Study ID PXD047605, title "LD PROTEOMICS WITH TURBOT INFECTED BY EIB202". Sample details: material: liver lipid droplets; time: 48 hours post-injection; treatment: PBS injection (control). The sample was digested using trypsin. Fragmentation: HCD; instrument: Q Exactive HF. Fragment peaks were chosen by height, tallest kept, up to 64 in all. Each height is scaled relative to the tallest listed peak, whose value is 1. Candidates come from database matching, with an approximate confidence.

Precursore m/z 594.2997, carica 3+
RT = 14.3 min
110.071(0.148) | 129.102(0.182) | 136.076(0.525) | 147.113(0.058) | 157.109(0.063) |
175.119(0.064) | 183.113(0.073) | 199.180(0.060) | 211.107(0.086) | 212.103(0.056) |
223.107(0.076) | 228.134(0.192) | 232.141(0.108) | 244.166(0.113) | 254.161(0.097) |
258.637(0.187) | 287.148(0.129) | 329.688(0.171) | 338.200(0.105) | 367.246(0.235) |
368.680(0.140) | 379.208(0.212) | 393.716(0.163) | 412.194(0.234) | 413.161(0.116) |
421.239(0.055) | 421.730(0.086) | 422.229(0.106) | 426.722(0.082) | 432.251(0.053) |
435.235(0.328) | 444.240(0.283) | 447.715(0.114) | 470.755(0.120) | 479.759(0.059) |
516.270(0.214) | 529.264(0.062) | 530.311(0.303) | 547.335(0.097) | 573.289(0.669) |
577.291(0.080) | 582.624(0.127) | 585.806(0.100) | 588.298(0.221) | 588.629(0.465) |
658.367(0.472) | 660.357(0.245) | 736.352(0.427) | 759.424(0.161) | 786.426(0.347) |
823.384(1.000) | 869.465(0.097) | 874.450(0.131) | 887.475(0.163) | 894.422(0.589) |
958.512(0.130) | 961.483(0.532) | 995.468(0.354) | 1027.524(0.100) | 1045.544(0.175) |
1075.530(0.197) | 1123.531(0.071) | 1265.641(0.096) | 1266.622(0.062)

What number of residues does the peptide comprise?
It contains 15 residues.

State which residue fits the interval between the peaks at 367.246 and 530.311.
The gap comes to 163.065. The residue that fits is tyrosine (Y), residue mass 163.063.

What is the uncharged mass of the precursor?
M = (m/z − 1.00728) × 3 = 1779.877 Da.

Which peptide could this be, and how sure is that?
1. RPIYQQTASYGHFGR: almost certain

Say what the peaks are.
y1 175.119 | y2 232.141 | y3 379.208 | y4 516.270 | y4++ 258.637 | y5 573.289 | y5++ 287.148 | y6 736.352 | y6++ 368.680 | y7 823.384 | y7++ 412.194 | y8 894.422 | y8++ 447.715 | y9 995.468 | y10 1123.531 | b2 254.161 | b3 367.246 | b4 530.311 | b5 658.367 | b5++ 329.688 | b6 786.426 | b6++ 393.716 | b7 887.475 | b7++ 444.240 | b8 958.512 | b8++ 479.759 | b9 1045.544 | y1-H2O 157.109 | b7-H2O 869.465 | b7-H2O++ 435.235 | b8-H2O++ 470.755 | b9-H2O 1027.524 | p-H2O+++ 588.298 | p-NH3+++ 588.629 | immonium H 110.071 | immonium Y 136.076
Likely interfering peptide: LNSDVEVSTPK (2+, m/z 594.81): y1 147.113 | b2 228.134 | y2 244.166 | b5 529.264 | y6 660.357 | y7 759.424 | y8 874.450 | y9 961.483 | y10 1075.530